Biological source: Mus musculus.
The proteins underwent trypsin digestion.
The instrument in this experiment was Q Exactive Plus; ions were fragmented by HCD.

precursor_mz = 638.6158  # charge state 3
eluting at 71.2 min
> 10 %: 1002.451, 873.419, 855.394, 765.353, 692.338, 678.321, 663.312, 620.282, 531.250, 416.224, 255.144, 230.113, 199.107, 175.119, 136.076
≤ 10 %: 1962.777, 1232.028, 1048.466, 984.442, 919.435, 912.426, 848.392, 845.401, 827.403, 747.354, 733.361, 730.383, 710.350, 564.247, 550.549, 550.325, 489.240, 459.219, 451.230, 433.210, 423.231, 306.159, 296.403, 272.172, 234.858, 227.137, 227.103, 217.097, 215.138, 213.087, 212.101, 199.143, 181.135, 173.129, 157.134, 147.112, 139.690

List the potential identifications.
EALHTTGYEM[Oxidation]SFN[Deamidated]GSPR (prob. 99%)

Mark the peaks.
175.119 y1 +R; 272.172 y2 +P; 416.224 y4 +GS; 531.250 y5 +N[Deamidated]; 678.321 y6 +F; 765.353 y7 +S; 451.230 b4; 710.350 b7 +TTG; 873.419 b8 +Y; 1002.451 b9 +E; 255.144 y2-NH3; 848.392 y8-CH4SO; 692.338 b7-H2O; 855.394 b8-H2O; 984.442 b9-H2O; 136.076 immonium Y

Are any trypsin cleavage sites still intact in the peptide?
No missed cleavages.

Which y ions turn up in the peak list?
y1, y2, y4, y5, y6 and y7.

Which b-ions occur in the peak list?
b4, b7, b8 and b9.